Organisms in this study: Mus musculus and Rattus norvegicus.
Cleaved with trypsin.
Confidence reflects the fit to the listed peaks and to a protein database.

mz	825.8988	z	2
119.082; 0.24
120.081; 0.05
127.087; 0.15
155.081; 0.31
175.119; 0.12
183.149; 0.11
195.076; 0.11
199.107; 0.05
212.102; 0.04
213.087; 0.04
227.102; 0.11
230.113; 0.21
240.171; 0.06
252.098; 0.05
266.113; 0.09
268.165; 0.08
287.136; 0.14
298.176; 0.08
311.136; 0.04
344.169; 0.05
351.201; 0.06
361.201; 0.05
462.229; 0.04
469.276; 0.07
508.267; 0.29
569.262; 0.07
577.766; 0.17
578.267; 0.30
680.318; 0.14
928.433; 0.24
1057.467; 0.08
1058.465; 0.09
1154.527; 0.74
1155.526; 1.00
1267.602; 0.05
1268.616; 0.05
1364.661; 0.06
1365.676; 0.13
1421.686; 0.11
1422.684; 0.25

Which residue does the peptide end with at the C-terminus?
R (arginine).

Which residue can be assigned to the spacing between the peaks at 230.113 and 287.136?
Gap: 57.023 | Match: glycine (G) | Residue mass: 57.021

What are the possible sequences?
TQGPLPETFGDFWR [99%]

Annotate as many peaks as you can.
120.08 -> immonium F | 127.09 -> int. GP-CO | 155.08 -> int. GP | 175.12 -> y1 | 199.11 -> int. PE-CO | 212.10 -> b2-H2O | 213.09 -> b2-NH3 | 227.10 -> int. PE | 230.11 -> b2 | 268.17 -> int. GPL | 287.14 -> b3 | 344.17 -> y2-NH3 | 361.20 -> y2 | 508.27 -> y3 | 569.26 -> y9-NH3^2 | 577.77 -> y9^2 | 680.32 -> y5 | 928.43 -> y7 | 1057.47 -> y8 | 1058.47 -> y8 iso1 | 1154.53 -> y9 | 1155.53 -> y9 iso1 | 1267.60 -> y10 | 1268.62 -> y10 iso1 | 1364.66 -> y11 | 1421.69 -> y12

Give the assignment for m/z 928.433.
The peak at m/z 928.433 belongs to y7, i.e. the last 7 residues (TFGDFWR), charge 1+.

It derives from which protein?
Receptor-type tyrosine-protein phosphatase S (Ptprs, B0V2N1, Mus musculus), residues 1423 to 1436; it is shared, with other genes numbering 3.

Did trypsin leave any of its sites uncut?
It has none.

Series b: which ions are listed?
b2 and b3.